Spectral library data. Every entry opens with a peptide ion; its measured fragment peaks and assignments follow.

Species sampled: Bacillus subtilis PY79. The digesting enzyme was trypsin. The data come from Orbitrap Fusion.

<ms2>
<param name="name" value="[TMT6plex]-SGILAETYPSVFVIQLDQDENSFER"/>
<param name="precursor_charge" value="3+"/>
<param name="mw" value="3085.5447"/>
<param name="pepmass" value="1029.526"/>
<mass_to_charge>110.071 120.081 136.076 167.082 175.119 183.150 197.129 211.145 230.171 242.151 245.078 248.182 259.267 266.151 280.167 284.125 284.162 297.157 322.178 369.177 376.278 435.263 451.233 459.316 487.274 487.311 489.363 523.794 563.317 600.357 600.397 652.311 662.386 669.384 671.435 687.395 761.456 781.356 786.464 800.480 857.506 873.533 883.517 890.503 901.524 902.504 1007.418 1024.445 1036.598 1046.584 1053.566 1064.595 1115.599 1129.608 1139.473 1168.604 1186.637 1200.643 1230.671 1252.559 1380.624 1493.708 1497.810 1498.813</mass_to_charge>
<height>0.06 0.17 0.33 0.13 0.17 0.11 0.07 0.06 0.36 0.06 0.06 0.12 1.00 0.12 0.06 0.06 0.08 0.08 0.06 0.07 0.25 0.08 0.09 0.06 0.14 0.14 0.08 0.07 0.07 0.06 0.23 0.09 0.07 0.07 0.25 0.15 0.07 0.15 0.08 0.34 0.08 0.27 0.45 0.06 0.42 0.12 0.07 0.12 0.11 0.22 0.12 0.36 0.10 0.18 0.19 0.19 0.12 0.07 0.09 0.16 0.06 0.06 0.06 0.06</height>
<annotation>"" "F immonium" "Y immonium" "" "y1+" "" "" "" "tag ion" "internal IQ" "internal DE" "" "" "internal PSV-H2O" "" "" "internal PSV" "" "" "" "" "" "y3+" "a3+" "" "b3+" "" "" "" "" "b4+" "y5+" "" "" "b5+" "" "" "y6+" "" "b6+" "" "a7+" "b7-H2O+" "" "b7+" "" "y8-NH3+" "y8+" "a8+" "b8-H2O+" "" "b8+" "" "" "y9+" "" "" "" "b10-H2O+" "y10+" "y11+" "y12+" "" ""</annotation>
</ms2>
How sure: 99%

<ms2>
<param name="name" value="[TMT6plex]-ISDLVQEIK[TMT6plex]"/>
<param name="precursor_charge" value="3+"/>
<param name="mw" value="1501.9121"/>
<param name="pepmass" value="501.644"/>
<mass_to_charge>101.071 102.055 120.081 175.119 176.160 195.077 197.129 212.104 213.088 228.135 230.114 230.171 240.099 241.083 248.182 258.109 259.267 301.208 315.260 343.255 359.214 360.246 370.230 375.274 376.277 386.261 388.241 430.288 473.330 483.315 489.361 527.304 544.313 545.315 600.394 618.404 620.371 630.404 657.401 658.399 710.443 711.428 728.451 729.439 746.463 757.468 874.515 885.526 1001.641 1014.569</mass_to_charge>
<height>0.04 0.01 0.01 0.01 0.02 0.01 0.02 0.02 0.01 0.01 0.02 0.16 0.03 0.03 0.05 0.02 0.36 0.03 0.03 0.06 0.01 0.03 0.01 0.01 0.45 0.02 0.16 0.03 0.10 0.01 0.30 0.02 0.02 1.00 0.04 0.21 0.01 0.07 0.02 0.67 0.02 0.01 0.11 0.11 0.12 0.19 0.01 0.04 0.06 0.02</height>
<annotation>"Q immonium" "E immonium" "" "" "" "" "" "" "" "internal VQ" "internal QE-CO" "tag ion" "internal QE-H2O" "" "" "internal QE" "" "" "a1+" "b1+" "" "" "" "" "y1+" "" "" "b2+" "" "" "y2+" "b3-H2O+" "" "b3+" "y3-H2O+" "y3+" "" "a4+" "" "b4+" "" "" "y4-H2O+" "y4-NH3+" "y4+" "b5+" "" "b6+" "" "b7+"</annotation>
</ms2>
How sure: 99%